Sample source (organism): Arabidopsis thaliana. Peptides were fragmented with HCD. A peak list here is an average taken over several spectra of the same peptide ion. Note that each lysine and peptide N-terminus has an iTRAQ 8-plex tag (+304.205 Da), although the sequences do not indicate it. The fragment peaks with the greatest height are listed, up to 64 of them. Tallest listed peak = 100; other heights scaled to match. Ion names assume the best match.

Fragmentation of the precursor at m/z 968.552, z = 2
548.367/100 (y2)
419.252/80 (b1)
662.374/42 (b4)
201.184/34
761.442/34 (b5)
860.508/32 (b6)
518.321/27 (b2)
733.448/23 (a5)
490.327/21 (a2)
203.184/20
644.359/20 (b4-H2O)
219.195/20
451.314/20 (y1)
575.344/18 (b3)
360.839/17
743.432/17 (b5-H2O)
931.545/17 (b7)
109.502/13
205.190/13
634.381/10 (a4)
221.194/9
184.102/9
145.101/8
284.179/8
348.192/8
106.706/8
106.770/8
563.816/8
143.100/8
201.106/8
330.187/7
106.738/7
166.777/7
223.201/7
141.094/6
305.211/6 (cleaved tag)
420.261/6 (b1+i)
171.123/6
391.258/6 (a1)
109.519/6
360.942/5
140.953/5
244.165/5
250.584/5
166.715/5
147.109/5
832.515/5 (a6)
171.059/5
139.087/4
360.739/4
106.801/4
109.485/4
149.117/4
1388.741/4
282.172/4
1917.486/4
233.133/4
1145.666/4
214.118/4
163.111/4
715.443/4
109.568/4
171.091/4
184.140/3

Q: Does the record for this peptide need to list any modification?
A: None.

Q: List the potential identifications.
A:
- NVGSVVAVDQDPK (99%)